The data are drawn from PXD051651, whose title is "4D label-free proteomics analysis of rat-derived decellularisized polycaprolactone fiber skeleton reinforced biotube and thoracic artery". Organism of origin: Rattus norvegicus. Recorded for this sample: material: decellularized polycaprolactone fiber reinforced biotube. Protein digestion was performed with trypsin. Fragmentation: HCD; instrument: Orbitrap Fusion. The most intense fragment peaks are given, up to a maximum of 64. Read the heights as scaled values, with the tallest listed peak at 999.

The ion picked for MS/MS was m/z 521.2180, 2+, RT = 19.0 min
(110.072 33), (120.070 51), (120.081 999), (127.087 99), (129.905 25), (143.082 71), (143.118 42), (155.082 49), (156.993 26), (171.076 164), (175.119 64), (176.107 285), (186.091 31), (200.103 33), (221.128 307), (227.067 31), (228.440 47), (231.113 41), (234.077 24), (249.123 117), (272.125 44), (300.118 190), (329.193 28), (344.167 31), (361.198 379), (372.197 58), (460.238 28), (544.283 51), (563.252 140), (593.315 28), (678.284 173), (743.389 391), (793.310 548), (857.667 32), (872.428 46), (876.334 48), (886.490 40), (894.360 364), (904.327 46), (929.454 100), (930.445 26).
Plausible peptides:
1) FTDDSDWR, probability 99%
Mods: none
Monoisotopic mass: 1040.4199 Da
Share of listed intensity explained: 59%
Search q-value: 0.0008
From protein: Transmembrane protein 176B (Tmem176b, Q925D4)
Organism: Rattus norvegicus
Precursor neutral mass: 1040.421 Da
Annotation: 120.081 (imm F); 175.119 (y1); 221.128 (a2); 231.113 (b2-H2O); 249.123 (b2); 361.198 (y2); 563.252 (y4); 678.284 (y5); 793.310 (y6); 894.360 (y7)